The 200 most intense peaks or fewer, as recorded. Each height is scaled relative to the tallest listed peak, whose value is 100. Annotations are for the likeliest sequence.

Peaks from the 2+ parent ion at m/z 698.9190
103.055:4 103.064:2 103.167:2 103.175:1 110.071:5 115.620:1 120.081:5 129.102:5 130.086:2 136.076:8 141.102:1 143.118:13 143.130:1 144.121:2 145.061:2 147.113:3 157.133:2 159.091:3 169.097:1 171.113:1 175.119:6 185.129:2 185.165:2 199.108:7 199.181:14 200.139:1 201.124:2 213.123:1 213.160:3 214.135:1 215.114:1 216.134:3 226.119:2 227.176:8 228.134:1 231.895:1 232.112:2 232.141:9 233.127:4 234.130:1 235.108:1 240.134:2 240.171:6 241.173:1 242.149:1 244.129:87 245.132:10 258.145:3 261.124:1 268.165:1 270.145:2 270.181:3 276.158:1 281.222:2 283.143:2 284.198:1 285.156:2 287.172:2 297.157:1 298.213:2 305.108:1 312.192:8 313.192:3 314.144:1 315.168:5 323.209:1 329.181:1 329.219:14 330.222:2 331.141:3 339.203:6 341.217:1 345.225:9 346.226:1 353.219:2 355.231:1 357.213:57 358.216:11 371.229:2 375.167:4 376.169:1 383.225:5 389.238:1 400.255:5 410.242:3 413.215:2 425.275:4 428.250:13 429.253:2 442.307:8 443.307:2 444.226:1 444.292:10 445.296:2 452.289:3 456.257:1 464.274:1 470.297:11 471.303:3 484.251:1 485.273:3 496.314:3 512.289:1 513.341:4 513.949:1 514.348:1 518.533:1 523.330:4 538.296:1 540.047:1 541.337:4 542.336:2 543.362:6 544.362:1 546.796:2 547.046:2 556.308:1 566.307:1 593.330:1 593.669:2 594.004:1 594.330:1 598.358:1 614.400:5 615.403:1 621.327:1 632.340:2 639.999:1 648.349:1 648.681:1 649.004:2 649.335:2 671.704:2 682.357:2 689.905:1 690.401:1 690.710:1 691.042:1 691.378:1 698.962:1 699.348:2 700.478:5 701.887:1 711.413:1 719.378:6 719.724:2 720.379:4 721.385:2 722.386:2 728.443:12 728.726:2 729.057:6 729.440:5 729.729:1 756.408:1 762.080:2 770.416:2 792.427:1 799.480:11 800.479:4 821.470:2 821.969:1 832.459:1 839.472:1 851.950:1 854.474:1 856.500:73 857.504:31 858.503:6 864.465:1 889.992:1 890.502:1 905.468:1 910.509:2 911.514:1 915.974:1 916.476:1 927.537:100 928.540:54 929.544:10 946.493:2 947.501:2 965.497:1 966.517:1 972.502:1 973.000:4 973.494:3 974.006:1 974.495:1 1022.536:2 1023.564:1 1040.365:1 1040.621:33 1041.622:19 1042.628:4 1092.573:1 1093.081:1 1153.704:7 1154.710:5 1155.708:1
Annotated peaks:
  175.119 y1 +R
  232.141 y2 +G
  345.225 y3 +L
  444.292 y4 +V
  543.362 y5 +V
  614.400 y6 +A
  728.443 y7 +N
  799.480 y8 +A
  856.500 y9 +G
  927.537 y10 +A
  464.274 y10²⁺
  1040.621 y11 +I
  1153.704 y12 +L
  145.061 b2 +SG
  244.129 b3 +V
  357.213 b4 +L
  470.297 b5 +I
  541.337 b6 +A
  598.358 b7 +G
  854.474 b10 +ANA
  215.114 y2-NH3
  711.413 y7-NH3
  839.472 y9-NH3
  910.509 y10-NH3
  226.119 b3-H2O
  339.203 b4-H2O
  452.289 b5-H2O
  523.330 b6-H2O
  216.134 a3
  329.219 a4
  513.341 a6
  690.401 p-NH3²⁺
  143.118 internal-AV-CO
  157.133 internal-IA-CO
  171.113 internal-AV
  185.129 internal-IA
  185.165 internal-VL-CO
  199.181 internal-LI-CO
  213.160 internal-VL
  227.176 internal-LI
  242.149 internal-IAG
  270.181 internal-GVL
  285.156 internal-NAV
  298.213 internal-LIA
  314.144 internal-AGAN
  355.231 internal-LIAG
  144.121 internal-AV-CO isotope
  245.132 b3 isotope
  330.222 a4 isotope
  346.226 y3 isotope
  358.216 b4 isotope
  445.296 y4 isotope
  471.303 b5 isotope
  514.348 a6 isotope
  542.336 b6 isotope
  544.362 y5 isotope
  615.403 y6 isotope
  729.440 y7 isotope
  800.479 y8 isotope
  857.504 y9 isotope
  858.503 y9 2nd isotope
  911.514 y10-NH3 isotope
  928.540 y10 isotope
  929.544 y10 2nd isotope
  1041.622 y11 isotope
  1042.628 y11 2nd isotope
  1154.710 y12 isotope
  1155.708 y12 2nd isotope
Likeliest peptide: SGVLIAGANAVVLGR, probability 99%
Mods: none | Chemical formula: C61H109N19O18 | Mass error: +2.6 ppm | Cleavages seen: 13 of 14 | Source protein: C-1-tetrahydrofolate synthase, cytoplasmic (PSYICH_LOCUS15104, A0A9P0GLG2) | Residues: 189-203 | Taxon: Psylliodes chrysocephalus | Precursor neutral mass: 1395.823 Da | Order not fixed by the main ion series: S1-G2

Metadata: Sample from Psylliodes chrysocephalus. Sample details: material: whole body, adult females (pool of 4). The protease used was trypsin. Mass spectrometer: Q Exactive. Fragmentation method: HCD.